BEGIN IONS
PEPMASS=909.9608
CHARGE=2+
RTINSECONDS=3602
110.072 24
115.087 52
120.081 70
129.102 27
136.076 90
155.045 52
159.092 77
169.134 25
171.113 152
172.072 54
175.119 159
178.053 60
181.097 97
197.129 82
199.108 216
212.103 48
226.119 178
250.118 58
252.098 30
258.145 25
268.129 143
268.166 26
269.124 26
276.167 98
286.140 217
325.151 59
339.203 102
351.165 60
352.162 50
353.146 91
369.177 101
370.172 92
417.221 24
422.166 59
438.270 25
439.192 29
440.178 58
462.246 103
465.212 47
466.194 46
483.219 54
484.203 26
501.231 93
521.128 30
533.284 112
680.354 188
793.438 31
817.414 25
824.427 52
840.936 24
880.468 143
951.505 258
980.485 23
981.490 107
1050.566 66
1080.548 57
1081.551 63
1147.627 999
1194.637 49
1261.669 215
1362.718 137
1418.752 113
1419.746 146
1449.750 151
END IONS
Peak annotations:
175.119	y1 +R
276.167	y2 +T
462.246	y3 +W
533.284	y4 +A
680.354	y5 +F
793.438	y6 +I
880.468	y7 +S
951.505	y8 +A
1050.566	y9 +V
1147.627	y10 +P
1261.669	y11 +N
1362.718	y12 +T
1449.750	y13 +S
824.427	y15(2+) +PT
172.072	b2 +GN
269.124	b3 +P
370.172	b4 +T
155.045	b2-NH3
252.098	b3-NH3
352.162	b4-H2O
353.146	b4-NH3
439.192	b5-H2O
440.178	b5-NH3
169.134	internal PV-CO
171.113	internal VA
181.097	internal PT-H2O
197.129	internal PV
199.108	internal PT
212.103	internal NP
258.145	internal VAS
268.129	internal PTS-H2O
268.166	internal PVA
286.140	internal PTS
501.231	internal PTSTN
120.081	imm. F
159.092	imm. W
Hits:
- GNPTSTNPVASIFAWTR: 99%
Mods: none
Monoisotopic mass: 1817.9060 Da
Share of listed intensity explained: 72%
Backbone bonds with an ion: 15 of 16
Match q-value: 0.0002
Order taken from the database: G1-N2

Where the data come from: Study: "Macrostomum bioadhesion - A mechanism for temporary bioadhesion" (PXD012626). Species: Macrostomum lignano. Recorded for this sample: strain: DV1; material: tail tissue; extract: deglycosylated. Proteolysis: trypsin. The mass spectrometer used was Q Exactive, with HCD as the fragmentation method.